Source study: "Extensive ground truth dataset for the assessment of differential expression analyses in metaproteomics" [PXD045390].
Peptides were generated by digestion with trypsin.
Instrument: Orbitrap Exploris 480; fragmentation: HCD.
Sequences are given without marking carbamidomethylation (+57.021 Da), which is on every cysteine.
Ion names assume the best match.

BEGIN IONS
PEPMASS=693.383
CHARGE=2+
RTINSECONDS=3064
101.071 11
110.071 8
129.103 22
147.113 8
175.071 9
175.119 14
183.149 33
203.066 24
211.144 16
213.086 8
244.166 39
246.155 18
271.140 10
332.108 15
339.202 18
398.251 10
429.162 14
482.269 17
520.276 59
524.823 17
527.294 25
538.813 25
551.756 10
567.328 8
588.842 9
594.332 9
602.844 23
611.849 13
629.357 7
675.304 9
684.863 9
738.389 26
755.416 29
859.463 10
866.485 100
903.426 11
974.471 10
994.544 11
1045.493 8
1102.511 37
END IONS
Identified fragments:
- y5, 520.28
- y8 +PNK, 859.46
- y11++ +LRE, 629.36
- b4, 398.25
- b5 +E, 527.29
- b7 +PN, 738.39
- b8 +K, 866.49
- b9++ +P, 482.27
- b10++ +I, 538.81
- b11++ +G, 567.33
- b12++ +A, 602.84
- b12-NH3++, 594.33
- a2, 101.07
- precursor-NH3++, 684.86
- internal PI-CO, 183.15
- internal PI, 211.14
- internal PIGA, 339.20
Proposed peptide: AGLREPNKPIGAY - 99%
Mods: none; Formula: C62H100N18O18; Calculated monoisotopic mass: 1384.7463 Da; Cleavages seen: 9 of 12; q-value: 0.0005; Neutral mass: 1384.751 Da; Specificity: one end was not made by the enzyme; Order taken from the database: A1-G2, L3-R4, P6-N7